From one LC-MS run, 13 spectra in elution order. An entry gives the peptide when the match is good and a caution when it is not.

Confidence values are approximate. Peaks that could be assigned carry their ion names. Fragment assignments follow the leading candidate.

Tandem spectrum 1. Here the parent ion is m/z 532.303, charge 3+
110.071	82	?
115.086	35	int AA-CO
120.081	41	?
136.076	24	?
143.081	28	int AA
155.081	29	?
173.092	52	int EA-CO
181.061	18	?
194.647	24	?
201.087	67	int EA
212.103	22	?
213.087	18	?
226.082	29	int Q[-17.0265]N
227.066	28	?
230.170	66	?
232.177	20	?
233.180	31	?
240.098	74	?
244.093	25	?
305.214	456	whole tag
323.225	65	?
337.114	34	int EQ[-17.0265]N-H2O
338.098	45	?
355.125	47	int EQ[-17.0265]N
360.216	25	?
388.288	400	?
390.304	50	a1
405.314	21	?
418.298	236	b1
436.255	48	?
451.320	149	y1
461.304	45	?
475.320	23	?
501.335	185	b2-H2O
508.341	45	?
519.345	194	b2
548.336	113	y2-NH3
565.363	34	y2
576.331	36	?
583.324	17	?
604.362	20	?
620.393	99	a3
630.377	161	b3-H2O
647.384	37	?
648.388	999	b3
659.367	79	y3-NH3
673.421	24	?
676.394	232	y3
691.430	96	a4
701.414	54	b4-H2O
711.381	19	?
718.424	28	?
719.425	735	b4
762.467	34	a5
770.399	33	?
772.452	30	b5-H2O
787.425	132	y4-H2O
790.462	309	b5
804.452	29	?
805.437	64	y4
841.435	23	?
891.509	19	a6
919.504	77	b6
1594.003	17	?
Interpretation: [+304.2071]-LTEAAEQ[-17.0265]NK[+304.2071]
Est. probability: 60%
Competing matches: [+304.2071]-LTEAAEQN[-17.0265]K[+304.2071], 15%
Too few site-determining ions to place the modification firmly.

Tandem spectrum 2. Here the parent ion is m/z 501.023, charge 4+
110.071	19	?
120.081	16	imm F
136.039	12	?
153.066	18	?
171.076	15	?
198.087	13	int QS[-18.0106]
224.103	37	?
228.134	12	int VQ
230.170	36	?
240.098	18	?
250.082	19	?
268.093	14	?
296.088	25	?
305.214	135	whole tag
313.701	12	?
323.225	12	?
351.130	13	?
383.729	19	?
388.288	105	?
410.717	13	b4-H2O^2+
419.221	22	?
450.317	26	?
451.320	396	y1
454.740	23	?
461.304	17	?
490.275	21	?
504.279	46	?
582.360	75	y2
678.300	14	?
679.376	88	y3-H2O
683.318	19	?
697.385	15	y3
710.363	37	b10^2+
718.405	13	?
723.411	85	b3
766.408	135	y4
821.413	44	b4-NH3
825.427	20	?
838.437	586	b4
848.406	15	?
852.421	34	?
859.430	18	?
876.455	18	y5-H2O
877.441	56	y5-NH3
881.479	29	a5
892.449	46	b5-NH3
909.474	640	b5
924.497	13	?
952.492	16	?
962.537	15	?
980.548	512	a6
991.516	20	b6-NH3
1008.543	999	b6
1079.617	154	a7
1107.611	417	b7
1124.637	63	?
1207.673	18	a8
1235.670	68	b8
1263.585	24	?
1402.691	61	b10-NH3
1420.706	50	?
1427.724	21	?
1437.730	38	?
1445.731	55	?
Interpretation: [+304.2071]-RFDDAVVQS[-18.0106]DMK[+304.2071]
Est. probability: 70%
Competing matches: [+304.2071]-RFDDAVVQSD[-18.0106]MK[+304.2071], 20%
Too few site-determining ions to place the modification firmly.

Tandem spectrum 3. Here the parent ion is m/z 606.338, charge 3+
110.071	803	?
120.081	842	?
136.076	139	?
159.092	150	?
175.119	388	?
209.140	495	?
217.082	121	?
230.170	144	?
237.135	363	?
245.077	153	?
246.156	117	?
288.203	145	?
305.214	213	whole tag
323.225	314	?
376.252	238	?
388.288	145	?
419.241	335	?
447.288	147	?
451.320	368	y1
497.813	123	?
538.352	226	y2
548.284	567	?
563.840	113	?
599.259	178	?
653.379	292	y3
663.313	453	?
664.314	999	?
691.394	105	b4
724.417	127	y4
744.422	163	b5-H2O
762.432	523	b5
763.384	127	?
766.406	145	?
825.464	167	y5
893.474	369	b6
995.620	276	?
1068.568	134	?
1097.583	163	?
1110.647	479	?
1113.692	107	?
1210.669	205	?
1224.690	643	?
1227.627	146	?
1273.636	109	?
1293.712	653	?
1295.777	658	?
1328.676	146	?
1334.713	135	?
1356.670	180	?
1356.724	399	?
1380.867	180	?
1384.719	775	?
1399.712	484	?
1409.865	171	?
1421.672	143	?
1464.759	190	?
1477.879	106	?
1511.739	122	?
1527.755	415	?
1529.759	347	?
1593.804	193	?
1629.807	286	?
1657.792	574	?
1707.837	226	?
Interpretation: [+304.2071]-VGETAMVTADSK[+304.2071]
Est. probability: 90%
Competing matches: n/a
Mods: a TMTpro tag on the N-terminus and a TMTpro tag on K12 | Theoretical neutral mass: 1815.9897 Da | Bond coverage: 8 of 11 | Organism: Rattus norvegicus

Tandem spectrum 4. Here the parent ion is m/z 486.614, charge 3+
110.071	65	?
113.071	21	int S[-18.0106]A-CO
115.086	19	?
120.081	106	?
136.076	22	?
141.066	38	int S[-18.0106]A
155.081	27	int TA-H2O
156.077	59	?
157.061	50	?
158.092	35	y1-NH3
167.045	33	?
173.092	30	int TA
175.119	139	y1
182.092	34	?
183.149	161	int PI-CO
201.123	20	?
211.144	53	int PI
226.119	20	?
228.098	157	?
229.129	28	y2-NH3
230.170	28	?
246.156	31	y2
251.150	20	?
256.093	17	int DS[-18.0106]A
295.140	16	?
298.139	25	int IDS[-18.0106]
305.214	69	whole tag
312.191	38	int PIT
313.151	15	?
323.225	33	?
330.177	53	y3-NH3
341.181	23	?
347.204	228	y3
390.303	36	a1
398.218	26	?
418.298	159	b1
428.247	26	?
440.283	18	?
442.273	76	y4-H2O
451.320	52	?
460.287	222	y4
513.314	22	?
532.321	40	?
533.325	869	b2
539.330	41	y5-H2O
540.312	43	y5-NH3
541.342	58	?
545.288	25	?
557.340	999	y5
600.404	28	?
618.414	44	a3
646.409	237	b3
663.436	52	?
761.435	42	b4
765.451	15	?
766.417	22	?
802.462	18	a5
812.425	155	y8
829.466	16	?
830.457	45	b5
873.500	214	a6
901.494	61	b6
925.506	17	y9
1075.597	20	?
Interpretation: [+304.2071]-LDIDS[-18.0106]APITAR
Est. probability: 85%
Competing matches: n/a
Mods: a TMTpro tag on the N-terminus and dehydration on S5 | Theoretical neutral mass: 1456.8210 Da | Bond coverage: 10 of 10

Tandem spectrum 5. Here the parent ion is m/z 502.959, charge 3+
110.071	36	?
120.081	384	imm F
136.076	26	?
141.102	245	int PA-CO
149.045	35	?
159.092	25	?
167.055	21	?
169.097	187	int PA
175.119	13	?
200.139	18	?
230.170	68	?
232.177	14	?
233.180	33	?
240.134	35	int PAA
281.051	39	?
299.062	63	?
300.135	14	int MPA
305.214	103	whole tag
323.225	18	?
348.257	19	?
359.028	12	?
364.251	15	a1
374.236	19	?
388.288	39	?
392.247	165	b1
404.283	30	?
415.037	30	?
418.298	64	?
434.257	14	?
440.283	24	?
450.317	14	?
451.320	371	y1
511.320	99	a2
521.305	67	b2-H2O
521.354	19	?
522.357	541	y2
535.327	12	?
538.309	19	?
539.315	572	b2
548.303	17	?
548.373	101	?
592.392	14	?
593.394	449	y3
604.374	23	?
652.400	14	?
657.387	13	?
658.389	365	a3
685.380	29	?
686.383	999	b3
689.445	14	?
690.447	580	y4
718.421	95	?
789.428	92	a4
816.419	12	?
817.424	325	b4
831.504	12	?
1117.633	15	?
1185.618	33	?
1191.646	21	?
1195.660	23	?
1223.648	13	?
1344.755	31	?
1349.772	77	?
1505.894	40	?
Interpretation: [+304.2071]-SFFMPAAK[+304.2071]
Est. probability: 99%
Competing matches: n/a
Mods: a TMTpro tag on the N-terminus and a TMTpro tag on K8 | Theoretical neutral mass: 1505.8562 Da | Bond coverage: 7 of 7 | Organism: Rattus norvegicus

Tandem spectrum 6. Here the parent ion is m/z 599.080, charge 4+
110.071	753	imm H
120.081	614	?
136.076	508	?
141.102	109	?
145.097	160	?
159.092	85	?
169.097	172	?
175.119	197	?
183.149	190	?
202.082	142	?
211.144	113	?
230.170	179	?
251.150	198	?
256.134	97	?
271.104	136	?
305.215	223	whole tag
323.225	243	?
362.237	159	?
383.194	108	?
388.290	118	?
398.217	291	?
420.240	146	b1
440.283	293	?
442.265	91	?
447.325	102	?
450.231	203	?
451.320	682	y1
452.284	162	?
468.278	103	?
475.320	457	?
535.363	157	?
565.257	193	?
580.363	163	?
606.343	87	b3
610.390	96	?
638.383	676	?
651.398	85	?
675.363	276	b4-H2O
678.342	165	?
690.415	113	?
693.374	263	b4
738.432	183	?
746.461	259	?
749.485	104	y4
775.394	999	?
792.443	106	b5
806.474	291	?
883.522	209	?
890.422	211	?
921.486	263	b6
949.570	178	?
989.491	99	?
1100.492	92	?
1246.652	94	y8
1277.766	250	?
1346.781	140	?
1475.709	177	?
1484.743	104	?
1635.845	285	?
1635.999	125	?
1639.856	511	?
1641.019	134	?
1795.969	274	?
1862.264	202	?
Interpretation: [+304.2071]-DVSSVELLMN[+0.9840]NHQGIK[+304.2071]
Est. probability: 50%
Competing matches: [+304.2071]-DVSSVELLMNN[+0.9840]HQGIK[+304.2071], 45%
Too few site-determining ions to place the modification firmly.

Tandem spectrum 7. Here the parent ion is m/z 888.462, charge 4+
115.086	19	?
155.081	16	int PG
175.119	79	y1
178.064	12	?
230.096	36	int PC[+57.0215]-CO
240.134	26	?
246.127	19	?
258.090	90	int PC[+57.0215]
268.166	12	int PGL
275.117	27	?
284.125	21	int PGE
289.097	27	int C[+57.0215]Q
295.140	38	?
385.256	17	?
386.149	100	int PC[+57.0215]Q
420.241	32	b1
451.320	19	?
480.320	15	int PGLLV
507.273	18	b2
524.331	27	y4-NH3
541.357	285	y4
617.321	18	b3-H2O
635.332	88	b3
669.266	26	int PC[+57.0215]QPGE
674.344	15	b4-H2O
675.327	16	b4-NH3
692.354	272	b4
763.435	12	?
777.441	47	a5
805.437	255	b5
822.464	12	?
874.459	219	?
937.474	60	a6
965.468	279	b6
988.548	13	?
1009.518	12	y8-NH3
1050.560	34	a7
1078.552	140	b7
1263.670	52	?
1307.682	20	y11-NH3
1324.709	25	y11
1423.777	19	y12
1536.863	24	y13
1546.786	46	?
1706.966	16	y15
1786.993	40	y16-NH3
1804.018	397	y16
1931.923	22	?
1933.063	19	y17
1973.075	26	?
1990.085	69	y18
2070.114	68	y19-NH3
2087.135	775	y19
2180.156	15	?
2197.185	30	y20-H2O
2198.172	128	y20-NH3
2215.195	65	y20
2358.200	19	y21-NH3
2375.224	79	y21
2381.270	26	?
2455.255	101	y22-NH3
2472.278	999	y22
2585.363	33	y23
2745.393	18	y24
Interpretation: [+304.2071]-DSQGLC[+57.0215]IPC[+57.0215]QPGEPGLLVGQINQQDPLRR with an M+1 precursor
Est. probability: 99%
Competing matches: n/a
Mods: a TMTpro tag on the N-terminus, carbamidomethylation on C6 and carbamidomethylation on C9 | Theoretical neutral mass: 3548.8153 Da | Bond coverage: 19 of 28 | Organism: Rattus norvegicus

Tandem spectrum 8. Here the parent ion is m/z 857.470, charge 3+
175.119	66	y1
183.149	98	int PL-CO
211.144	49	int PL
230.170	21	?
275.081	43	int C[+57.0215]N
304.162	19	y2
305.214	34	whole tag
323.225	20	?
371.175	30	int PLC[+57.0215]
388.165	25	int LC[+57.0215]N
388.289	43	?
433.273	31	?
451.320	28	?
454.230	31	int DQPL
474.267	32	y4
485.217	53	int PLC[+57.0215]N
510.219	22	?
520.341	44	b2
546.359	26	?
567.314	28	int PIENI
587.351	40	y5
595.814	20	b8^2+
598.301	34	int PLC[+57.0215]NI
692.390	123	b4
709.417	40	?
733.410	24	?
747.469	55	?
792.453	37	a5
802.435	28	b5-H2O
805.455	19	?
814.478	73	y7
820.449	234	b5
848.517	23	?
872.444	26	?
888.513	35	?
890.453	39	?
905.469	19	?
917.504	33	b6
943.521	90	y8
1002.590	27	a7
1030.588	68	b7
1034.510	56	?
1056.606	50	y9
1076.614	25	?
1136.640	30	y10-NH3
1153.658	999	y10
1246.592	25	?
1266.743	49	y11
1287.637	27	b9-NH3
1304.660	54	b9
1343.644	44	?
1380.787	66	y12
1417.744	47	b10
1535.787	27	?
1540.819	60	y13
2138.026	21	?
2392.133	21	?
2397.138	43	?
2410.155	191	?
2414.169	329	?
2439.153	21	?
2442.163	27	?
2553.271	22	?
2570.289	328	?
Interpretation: SK[+304.2071]GDQPLC[+57.0215]NIPIENILAVER
Est. probability: 99%
Competing matches: n/a
Mods: a TMTpro tag on K2 and carbamidomethylation on C8 | Theoretical neutral mass: 2569.3859 Da | Bond coverage: 15 of 19 | Organism: Rattus norvegicus

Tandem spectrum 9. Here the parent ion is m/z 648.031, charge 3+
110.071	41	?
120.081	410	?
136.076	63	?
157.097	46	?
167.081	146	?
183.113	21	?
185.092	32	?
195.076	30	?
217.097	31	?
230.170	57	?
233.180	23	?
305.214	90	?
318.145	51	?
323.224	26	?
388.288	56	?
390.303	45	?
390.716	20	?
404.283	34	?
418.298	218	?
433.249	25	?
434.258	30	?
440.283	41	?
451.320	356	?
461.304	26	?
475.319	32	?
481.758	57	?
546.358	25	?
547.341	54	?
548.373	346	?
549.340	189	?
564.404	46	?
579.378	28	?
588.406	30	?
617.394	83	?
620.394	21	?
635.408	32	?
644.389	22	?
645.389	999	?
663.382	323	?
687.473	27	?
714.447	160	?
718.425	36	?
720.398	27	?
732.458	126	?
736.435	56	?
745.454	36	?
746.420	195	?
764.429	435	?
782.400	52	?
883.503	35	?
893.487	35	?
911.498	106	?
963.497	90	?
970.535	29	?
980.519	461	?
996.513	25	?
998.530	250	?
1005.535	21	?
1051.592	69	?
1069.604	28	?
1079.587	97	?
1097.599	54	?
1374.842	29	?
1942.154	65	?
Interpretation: unknown

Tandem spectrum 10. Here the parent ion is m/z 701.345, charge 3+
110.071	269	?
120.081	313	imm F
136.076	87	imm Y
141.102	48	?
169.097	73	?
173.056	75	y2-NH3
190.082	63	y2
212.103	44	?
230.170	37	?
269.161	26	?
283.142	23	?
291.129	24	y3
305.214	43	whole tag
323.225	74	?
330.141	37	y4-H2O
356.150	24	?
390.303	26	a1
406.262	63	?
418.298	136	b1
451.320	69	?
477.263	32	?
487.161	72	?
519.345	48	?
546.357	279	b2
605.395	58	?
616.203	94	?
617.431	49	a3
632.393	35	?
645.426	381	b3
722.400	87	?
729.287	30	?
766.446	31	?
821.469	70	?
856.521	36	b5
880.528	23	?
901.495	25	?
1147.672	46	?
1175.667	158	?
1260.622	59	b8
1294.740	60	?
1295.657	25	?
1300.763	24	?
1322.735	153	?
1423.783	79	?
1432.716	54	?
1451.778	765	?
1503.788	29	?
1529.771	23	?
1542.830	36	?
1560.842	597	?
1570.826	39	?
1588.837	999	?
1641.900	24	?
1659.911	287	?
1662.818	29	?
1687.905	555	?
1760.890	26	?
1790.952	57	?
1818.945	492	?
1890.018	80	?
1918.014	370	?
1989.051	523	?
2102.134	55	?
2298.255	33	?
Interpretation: [+304.2071]-IQVPNC[+57.0215]DEIFYAGTGN
Est. probability: 90%
Competing matches: n/a
Mods: a TMTpro tag on the N-terminus and carbamidomethylation on C6 | Theoretical neutral mass: 2101.0111 Da | Bond coverage: 7 of 15 | Organism: Rattus norvegicus

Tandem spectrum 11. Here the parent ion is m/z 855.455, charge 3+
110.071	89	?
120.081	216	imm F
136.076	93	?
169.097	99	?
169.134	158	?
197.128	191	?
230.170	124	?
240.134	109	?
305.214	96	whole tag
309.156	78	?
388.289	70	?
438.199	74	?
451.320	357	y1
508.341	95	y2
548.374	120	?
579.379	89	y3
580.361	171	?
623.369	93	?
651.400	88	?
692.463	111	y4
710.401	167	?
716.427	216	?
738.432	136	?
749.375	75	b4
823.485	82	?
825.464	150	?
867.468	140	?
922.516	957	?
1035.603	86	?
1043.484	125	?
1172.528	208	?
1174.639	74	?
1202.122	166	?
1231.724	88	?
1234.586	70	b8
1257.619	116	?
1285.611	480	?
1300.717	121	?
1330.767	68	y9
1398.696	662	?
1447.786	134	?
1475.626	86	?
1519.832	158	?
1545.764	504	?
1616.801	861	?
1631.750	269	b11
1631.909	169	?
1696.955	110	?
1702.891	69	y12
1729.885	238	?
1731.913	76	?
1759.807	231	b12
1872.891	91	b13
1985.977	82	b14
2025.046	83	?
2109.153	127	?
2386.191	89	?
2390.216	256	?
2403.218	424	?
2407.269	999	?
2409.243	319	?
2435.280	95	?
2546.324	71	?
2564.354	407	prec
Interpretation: [+304.2071]-SENNLQEDLFDQILAGK[+304.2071] and a sodium ion in place of a proton (+21.982 Da), position not fixed by the fragments
Est. probability: 40%
Competing matches: n/a

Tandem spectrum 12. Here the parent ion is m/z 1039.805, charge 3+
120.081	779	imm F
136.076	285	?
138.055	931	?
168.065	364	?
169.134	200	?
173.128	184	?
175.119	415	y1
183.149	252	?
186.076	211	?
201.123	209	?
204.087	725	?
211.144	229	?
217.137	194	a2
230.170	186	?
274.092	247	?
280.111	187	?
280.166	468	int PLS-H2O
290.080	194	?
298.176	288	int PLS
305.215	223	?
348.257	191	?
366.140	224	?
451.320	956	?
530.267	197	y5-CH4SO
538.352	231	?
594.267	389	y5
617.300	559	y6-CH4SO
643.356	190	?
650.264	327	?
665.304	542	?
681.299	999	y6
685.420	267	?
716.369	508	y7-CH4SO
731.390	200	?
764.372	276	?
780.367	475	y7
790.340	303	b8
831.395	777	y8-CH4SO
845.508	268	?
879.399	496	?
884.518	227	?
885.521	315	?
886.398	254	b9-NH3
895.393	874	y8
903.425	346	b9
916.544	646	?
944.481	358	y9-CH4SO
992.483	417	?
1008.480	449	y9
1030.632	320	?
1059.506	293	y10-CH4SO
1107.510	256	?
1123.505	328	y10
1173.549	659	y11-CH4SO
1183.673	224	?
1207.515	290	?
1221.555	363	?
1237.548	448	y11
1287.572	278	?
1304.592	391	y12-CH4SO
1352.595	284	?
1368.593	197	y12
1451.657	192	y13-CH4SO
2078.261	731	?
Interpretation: LMSANASDLPLSIEC[+57.0215]FMNDIDVSGTM[+15.9949]NR
Est. probability: 90%
Competing matches: n/a
Mods: carbamidomethylation on C15 and oxidation on M26 | Theoretical neutral mass: 3116.3923 Da | Bond coverage: 11 of 27 | Organism: Rattus norvegicus

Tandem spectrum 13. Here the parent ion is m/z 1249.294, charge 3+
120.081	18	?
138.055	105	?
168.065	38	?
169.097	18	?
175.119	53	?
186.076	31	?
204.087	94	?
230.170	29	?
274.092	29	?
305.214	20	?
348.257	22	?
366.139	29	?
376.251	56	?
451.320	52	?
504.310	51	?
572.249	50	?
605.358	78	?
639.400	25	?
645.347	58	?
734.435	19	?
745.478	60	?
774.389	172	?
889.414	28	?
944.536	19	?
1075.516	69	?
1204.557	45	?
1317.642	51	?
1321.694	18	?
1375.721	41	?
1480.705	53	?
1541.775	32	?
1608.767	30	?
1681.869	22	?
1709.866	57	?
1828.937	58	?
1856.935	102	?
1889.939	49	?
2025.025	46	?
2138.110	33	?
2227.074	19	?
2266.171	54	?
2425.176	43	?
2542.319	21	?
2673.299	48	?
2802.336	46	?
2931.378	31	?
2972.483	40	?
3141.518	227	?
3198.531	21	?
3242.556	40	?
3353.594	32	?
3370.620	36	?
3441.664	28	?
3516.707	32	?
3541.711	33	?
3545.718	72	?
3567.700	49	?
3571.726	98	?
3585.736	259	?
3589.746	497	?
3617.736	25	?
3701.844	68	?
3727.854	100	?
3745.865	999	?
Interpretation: no peptide assigned

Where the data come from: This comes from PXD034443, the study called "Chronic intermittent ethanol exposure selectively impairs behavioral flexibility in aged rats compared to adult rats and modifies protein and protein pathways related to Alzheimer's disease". The biological material was derived from Rattus norvegicus. Conditions of this sample: material: hippocampus; time: young adult (8 weeks old at start); tmt mix: ethanol gavage and water gavage rats; fraction: 23. The digesting enzyme was trypsin. Recorded on Q Exactive HF.